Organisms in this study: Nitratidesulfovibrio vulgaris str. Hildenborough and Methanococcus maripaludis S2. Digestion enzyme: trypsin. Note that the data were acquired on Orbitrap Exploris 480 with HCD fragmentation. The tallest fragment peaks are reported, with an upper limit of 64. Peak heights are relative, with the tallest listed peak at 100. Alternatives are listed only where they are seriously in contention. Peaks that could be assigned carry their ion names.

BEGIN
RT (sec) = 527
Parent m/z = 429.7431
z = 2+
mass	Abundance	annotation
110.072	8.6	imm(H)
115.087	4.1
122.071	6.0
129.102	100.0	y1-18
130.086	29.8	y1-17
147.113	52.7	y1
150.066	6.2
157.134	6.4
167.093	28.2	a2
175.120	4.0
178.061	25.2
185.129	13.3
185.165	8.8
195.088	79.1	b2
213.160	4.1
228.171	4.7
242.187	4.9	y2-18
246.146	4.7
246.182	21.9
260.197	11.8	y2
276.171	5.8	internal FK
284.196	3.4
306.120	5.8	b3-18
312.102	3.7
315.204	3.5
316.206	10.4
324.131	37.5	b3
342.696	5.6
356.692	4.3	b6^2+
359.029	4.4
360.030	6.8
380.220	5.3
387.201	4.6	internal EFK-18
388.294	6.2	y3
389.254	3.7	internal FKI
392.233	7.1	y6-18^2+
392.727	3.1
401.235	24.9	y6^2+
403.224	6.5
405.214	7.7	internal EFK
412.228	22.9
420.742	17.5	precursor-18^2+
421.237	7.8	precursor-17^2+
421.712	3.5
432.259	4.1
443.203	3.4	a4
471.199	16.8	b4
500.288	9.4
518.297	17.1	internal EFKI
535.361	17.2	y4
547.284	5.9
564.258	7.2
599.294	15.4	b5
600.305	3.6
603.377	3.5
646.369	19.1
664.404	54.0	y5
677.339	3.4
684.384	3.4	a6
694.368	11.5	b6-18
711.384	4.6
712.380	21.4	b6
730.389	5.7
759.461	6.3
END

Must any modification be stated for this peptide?
No, none.

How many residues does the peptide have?
It has 7 residues.

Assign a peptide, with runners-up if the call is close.
GHEFKIK
ID confidence: probable
Close rivals: none in contention

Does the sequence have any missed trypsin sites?
Number missed: 1, directly after K5.